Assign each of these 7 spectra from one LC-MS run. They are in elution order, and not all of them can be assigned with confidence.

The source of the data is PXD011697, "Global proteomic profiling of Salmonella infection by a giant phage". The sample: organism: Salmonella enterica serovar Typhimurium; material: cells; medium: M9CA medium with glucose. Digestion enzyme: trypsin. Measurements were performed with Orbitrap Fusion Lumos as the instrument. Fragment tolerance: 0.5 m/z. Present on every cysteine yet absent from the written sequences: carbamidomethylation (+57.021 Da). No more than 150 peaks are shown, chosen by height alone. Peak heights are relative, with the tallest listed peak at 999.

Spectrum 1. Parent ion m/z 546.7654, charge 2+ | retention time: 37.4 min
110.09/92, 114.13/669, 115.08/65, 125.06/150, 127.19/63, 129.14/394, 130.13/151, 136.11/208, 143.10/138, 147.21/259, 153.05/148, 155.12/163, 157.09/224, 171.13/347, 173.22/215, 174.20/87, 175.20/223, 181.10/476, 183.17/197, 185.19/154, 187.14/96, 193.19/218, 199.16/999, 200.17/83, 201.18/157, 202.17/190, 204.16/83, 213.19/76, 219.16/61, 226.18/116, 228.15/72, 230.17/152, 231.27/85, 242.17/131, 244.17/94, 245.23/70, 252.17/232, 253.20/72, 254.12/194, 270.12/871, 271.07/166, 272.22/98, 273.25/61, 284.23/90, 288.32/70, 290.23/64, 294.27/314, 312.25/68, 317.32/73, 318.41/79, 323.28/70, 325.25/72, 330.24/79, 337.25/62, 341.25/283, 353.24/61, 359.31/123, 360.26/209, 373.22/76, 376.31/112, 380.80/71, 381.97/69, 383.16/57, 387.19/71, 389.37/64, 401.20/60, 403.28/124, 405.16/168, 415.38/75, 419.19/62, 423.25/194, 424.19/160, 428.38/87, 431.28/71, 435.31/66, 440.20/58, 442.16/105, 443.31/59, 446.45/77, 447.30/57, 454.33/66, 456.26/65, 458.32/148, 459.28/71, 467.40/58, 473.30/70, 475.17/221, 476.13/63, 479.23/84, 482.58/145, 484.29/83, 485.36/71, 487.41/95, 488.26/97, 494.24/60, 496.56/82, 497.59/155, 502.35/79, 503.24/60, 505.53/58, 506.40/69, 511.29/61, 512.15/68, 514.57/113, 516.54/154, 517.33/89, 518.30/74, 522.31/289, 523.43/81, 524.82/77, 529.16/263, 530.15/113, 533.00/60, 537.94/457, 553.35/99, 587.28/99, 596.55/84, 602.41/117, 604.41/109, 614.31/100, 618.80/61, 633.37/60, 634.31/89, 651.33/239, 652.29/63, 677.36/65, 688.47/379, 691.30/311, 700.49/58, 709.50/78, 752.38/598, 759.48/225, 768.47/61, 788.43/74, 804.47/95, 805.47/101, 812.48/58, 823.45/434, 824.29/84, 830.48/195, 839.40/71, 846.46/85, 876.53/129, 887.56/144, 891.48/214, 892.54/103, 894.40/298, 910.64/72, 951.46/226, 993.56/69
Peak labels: 114.13 = a1, 129.14 = y1-H2O, 147.21 = y1, 171.13 = a2, 181.10 = b2-H2O, 199.16 = b2, 242.17 = a3, 252.17 = b3-H2O, 270.12 = b3, 294.27 = y2, 323.28 = b4-H2O, 341.25 = b4, 423.25 = y3, 522.31 = y4, 523.43 = y4 iso1, 537.94 = prec-H2O²⁺, 553.35 = b6-H2O, 633.37 = y5-H2O, 634.31 = y5-NH3, 651.33 = y5, 752.38 = y6, 805.47 = y7-H2O, 823.45 = y7, 824.29 = y7 iso1, 894.40 = y8, 951.46 = y9
Shortlist: {"[Acetyl]-VGAATEVEM[Oxidation]K": "good, 85%", "something unlisted": "speculative, 15%"}
Modifications: acetylation on the N-terminus and oxidation on M9 | Molecular formula: C45H77N11O18S | Share of listed intensity explained: 38% | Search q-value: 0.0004 | Residues the ladder does not order: none

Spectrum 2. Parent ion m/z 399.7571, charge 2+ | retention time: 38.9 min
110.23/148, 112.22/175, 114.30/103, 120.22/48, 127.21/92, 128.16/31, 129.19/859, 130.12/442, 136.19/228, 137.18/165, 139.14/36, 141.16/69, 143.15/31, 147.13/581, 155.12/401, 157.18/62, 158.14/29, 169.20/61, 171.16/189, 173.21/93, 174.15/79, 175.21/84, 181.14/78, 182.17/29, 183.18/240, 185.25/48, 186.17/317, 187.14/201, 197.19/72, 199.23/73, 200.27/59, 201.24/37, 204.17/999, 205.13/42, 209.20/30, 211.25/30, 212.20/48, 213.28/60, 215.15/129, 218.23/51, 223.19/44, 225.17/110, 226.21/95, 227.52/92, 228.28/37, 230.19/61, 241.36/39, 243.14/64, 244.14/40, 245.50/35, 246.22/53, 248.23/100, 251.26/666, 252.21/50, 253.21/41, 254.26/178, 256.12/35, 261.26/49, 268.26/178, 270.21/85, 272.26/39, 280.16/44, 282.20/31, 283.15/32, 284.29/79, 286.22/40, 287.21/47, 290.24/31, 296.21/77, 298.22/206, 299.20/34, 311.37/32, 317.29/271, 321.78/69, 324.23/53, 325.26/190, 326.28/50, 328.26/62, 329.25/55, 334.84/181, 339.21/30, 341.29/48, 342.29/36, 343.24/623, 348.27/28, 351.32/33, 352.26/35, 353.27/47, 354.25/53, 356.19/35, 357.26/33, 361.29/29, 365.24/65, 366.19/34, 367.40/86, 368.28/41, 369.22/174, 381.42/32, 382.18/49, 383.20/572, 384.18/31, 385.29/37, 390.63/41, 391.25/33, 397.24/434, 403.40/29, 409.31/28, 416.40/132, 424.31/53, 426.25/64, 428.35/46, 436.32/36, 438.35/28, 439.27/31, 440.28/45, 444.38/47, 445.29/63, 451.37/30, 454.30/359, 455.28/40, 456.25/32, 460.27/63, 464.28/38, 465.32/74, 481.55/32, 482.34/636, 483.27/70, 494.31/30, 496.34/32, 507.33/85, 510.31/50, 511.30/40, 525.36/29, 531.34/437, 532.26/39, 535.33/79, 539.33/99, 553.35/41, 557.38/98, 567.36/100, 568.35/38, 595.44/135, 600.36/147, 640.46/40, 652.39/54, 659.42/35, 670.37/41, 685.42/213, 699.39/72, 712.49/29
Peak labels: no assignments
Shortlist: unknown

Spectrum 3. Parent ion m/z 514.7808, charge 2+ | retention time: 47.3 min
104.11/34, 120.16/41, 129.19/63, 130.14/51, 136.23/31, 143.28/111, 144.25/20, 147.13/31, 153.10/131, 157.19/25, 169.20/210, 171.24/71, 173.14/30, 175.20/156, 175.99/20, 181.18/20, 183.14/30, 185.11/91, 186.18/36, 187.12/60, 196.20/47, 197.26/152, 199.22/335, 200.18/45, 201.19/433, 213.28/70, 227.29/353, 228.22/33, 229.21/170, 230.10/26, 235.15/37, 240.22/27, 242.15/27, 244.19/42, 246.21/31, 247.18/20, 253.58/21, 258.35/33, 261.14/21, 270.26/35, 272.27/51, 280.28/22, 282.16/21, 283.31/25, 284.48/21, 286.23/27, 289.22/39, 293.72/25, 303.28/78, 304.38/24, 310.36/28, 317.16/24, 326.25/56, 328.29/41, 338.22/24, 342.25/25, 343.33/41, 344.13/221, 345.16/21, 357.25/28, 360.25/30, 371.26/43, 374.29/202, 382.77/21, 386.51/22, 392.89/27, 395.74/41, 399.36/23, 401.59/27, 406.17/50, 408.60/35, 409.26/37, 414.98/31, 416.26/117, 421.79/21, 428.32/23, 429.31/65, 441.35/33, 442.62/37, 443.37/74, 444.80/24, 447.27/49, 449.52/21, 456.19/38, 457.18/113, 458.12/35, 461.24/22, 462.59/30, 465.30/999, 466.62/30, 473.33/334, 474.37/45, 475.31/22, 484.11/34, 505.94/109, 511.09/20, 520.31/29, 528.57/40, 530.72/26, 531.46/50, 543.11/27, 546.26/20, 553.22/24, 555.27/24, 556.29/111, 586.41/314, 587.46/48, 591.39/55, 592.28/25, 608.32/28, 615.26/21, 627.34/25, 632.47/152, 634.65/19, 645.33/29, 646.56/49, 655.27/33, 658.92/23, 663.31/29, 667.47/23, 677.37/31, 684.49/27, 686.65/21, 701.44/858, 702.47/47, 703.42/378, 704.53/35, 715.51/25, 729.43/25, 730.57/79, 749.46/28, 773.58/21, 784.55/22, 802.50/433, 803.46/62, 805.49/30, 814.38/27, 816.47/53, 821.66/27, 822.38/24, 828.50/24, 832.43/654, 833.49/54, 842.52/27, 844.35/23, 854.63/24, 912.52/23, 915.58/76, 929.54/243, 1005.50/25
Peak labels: 104.11 = immonium M, 157.19 = y1-H2O, 169.20 = a2, 175.20 = y1, 197.26 = b2, 286.23 = y2-NH3, 303.28 = y2, 328.29 = b3, 357.25 = y3-NH3, 374.29 = y3, 465.30 = y8²⁺, 473.33 = y4, 474.37 = y4 iso1, 505.94 = prec-H2O²⁺, 556.29 = b5, 586.41 = y5, 587.46 = y5 iso1, 701.44 = y6, 702.47 = y6 iso1, 832.43 = y7, 833.49 = y7 iso1, 929.54 = y8
Shortlist: {"VPMN[Deamidated]IVAQR": "firm, 99%"}
Modifications: deamidation on N4 | Molecular formula: C44H77N13O13S | Share of listed intensity explained: 41% | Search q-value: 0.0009 | Residues the ladder does not order: none

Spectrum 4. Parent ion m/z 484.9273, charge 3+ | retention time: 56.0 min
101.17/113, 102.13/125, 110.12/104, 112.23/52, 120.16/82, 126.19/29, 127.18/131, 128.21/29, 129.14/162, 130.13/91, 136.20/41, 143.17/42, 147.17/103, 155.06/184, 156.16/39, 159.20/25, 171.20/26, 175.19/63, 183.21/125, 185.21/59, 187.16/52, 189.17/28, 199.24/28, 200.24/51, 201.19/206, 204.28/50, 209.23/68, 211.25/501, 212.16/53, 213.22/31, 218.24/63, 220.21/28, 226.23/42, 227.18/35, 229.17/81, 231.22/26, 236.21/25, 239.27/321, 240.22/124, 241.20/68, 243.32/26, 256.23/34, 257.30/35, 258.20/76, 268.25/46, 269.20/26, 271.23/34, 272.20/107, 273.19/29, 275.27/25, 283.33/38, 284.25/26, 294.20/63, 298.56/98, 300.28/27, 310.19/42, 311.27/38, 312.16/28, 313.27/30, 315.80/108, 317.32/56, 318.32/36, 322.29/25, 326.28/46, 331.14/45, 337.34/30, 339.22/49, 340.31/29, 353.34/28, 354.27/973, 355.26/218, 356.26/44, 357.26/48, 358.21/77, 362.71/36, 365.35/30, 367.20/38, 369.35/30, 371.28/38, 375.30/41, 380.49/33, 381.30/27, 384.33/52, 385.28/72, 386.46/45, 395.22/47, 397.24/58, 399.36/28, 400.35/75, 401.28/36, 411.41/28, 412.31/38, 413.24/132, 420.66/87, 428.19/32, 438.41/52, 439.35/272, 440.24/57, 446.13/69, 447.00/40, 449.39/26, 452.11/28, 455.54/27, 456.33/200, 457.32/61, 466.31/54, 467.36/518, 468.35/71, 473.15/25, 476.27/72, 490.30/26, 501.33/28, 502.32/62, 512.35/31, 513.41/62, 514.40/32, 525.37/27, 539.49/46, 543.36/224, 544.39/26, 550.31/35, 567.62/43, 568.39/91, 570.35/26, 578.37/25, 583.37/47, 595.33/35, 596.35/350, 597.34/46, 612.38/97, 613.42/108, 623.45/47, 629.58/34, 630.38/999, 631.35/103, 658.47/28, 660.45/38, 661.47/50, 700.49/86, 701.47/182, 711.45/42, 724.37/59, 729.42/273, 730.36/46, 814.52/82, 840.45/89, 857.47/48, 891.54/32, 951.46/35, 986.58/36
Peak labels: 110.12 = immonium H, 120.16 = b2²⁺, 129.14 = y1-H2O, 147.17 = y1, 201.19 = y2-NH3, 211.25 = a2, 218.24 = y2, 239.27 = b2, 272.20 = y5²⁺, 315.80 = y6²⁺, 326.28 = a3, 354.27 = b3, 355.26 = y3, 356.26 = y3 iso1, 439.35 = a4 or y4-NH3, 456.33 = y4, 457.32 = y4 iso1, 467.36 = b4, 468.35 = b4 iso1, 543.36 = y5, 544.39 = y5 iso1, 568.39 = a5, 596.35 = b5, 597.34 = b5 iso1, 612.38 = y6-H2O, 630.38 = y6, 631.35 = y6 iso1, 724.37 = b6, 729.42 = y7, 730.36 = y7 iso1, 840.45 = y8-NH3, 857.47 = y8, 986.58 = y9
Shortlist: {"[Delta:H(2)C(2)]-LVDIEQVSSTHAK": "good, 90%"}
Modifications: an acetaldehyde adduct on the N-terminus | Share of listed intensity explained: 53% | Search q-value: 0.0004 | Residues the ladder does not order: L1-V2

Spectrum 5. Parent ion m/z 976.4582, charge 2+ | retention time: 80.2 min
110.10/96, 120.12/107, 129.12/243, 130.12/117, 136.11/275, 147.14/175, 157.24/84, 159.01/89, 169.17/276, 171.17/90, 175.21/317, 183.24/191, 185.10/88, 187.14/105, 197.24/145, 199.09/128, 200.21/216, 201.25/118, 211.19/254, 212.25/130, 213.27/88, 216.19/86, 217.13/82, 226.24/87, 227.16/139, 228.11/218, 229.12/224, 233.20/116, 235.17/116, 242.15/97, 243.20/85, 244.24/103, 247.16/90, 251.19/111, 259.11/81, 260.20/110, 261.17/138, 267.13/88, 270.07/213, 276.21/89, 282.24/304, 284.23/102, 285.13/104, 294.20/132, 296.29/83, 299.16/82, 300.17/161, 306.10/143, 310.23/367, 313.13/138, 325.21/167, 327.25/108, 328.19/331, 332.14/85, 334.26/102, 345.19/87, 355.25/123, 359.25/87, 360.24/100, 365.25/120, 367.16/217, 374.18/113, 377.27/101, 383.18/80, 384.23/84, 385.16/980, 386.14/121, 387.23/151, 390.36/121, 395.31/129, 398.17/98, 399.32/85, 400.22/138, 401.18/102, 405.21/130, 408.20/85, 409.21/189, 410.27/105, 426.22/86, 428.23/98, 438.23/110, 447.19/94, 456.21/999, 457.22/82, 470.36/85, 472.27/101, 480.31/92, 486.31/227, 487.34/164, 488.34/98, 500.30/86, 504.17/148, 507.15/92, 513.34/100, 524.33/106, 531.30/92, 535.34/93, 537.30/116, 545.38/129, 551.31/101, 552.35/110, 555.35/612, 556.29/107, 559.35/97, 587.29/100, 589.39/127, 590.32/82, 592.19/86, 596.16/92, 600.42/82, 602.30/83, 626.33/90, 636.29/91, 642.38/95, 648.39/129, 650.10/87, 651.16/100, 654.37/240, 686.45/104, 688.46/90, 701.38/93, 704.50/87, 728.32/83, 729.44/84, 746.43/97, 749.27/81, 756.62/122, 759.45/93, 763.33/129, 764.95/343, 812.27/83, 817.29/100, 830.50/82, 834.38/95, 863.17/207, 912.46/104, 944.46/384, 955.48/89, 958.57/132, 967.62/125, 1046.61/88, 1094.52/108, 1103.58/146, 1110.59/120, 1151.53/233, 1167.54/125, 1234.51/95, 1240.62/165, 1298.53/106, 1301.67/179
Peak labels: 129.12 = y1-H2O, 136.11 = immonium Y, 147.14 = y1, 229.12 = b2, 260.20 = y2-H2O, 261.17 = y2-NH3, 300.17 = a3, 310.23 = b3-H2O, 328.19 = b3, 367.16 = b4-H2O, 385.16 = b4, 386.14 = b4 iso1, 428.23 = a5, 438.23 = b5-H2O, 447.19 = y4-NH3, 456.21 = b5, 457.22 = b5 iso1, 535.34 = y5, 537.30 = b6-H2O, 555.35 = b6, 556.29 = b6 iso1, 626.33 = a7, 636.29 = b7-H2O, 648.39 = y6, 654.37 = b7, 763.33 = y7, 834.38 = y8, 955.48 = b10, 967.62 = prec-H2O²⁺, 1094.52 = y10, 1151.53 = y11, 1298.53 = y12
Shortlist: {"[Delta:H(2)C(2)]-DSVGAVVM[Oxidation]GPYADLAEGMK": "good, 90%"}
Modifications: an acetaldehyde adduct on the N-terminus and oxidation on M8 | Share of listed intensity explained: 33% | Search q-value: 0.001 | Residues the ladder does not order: D1-S2, A15-M18

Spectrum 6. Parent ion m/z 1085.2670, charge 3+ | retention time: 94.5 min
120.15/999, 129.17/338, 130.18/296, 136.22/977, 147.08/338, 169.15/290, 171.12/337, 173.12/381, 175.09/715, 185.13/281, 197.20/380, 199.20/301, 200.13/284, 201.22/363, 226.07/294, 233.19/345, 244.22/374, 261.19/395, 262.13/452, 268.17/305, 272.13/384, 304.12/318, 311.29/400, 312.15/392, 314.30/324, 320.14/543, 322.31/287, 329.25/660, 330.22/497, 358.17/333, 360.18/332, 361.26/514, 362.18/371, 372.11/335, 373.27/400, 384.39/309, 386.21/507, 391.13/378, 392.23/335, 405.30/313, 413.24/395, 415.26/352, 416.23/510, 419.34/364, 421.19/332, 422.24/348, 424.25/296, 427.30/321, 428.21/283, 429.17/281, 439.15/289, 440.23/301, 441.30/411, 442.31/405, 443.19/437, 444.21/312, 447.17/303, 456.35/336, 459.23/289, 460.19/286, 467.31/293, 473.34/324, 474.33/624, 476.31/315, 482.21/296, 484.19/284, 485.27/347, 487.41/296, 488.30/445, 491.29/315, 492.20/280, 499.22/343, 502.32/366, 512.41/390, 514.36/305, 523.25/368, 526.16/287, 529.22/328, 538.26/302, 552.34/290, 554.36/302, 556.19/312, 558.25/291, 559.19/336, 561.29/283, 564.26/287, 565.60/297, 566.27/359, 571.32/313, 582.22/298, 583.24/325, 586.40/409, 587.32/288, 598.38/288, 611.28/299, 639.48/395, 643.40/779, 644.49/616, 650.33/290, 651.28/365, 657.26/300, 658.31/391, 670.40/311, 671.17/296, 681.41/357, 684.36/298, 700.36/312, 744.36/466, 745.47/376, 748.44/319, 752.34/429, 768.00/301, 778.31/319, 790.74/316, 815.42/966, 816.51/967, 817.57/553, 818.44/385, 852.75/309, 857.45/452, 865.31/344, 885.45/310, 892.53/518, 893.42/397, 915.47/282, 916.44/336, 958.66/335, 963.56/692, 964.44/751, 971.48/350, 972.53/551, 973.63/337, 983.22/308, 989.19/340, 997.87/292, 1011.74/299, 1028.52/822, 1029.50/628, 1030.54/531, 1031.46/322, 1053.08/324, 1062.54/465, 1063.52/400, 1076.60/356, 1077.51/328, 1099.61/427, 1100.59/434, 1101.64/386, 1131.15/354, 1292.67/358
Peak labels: 147.08 = y1, 361.26 = y3, 474.33 = y4, 571.32 = y5, 658.31 = b7, 971.48 = y9, 972.53 = b10, 973.63 = b10 iso1, 1011.74 = y20-H2O²⁺, 1100.59 = b11
Shortlist: {"MGVGEAIADKKLLDNAAADLTAISGQKPLITK isolated at M+1": "tentative, 45%", "something unlisted": "tentative, 55%"}

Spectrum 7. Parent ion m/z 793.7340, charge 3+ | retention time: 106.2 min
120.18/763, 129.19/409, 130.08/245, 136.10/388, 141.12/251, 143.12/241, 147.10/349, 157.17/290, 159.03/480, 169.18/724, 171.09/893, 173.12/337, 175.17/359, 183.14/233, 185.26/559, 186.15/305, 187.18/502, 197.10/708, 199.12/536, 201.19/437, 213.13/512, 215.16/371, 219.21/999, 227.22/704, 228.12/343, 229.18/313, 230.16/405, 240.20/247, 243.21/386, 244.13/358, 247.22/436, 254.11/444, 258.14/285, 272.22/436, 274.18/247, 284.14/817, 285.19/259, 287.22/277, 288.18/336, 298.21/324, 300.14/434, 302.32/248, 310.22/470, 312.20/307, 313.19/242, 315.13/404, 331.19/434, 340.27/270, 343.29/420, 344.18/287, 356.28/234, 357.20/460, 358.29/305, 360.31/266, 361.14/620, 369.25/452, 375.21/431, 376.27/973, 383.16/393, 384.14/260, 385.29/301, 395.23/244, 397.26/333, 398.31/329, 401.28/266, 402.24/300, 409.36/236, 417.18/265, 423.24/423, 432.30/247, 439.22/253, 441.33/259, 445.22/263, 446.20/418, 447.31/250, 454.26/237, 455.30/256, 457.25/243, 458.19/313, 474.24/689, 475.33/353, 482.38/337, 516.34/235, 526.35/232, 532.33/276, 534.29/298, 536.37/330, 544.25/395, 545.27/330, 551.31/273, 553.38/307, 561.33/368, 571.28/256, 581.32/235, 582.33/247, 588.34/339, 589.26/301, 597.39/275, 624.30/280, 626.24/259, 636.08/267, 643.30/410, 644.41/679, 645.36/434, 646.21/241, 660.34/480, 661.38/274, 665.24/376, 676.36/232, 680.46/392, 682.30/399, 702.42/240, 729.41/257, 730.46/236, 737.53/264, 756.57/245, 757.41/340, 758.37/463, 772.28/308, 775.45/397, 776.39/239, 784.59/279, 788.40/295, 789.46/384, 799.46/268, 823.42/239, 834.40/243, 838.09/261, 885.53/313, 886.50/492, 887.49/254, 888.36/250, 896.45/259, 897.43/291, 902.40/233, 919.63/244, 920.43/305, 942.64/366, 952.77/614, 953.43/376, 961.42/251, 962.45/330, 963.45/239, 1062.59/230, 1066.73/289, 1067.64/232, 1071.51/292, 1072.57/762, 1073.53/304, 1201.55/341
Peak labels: 120.18 = immonium F, 157.17 = y1-H2O, 175.17 = y1, 219.21 = a2, 247.22 = b2, 288.18 = y2, 417.18 = y3 or b4-H2O, 457.25 = y4-NH3, 474.24 = y4, 561.33 = y5, 588.34 = b11²⁺, 660.34 = y6, 661.38 = y6 iso1, 775.45 = y7, 776.39 = y7 iso1, 834.40 = b8, 886.50 = y16²⁺, 961.42 = y9, 1062.59 = b10, 1066.73 = y20²⁺
Shortlist: {"FVSTDGNLEVILEGEDVSGEIR isolated at M+1": "good, 90%"}
Modifications: none | Molecular formula: C102H164N26O39 | Share of listed intensity explained: 15% | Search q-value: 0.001 | Residues the ladder does not order: F1-V2, S3-G6, N7-L8, E9-V10, L12-E13, G14-E15, G19-E20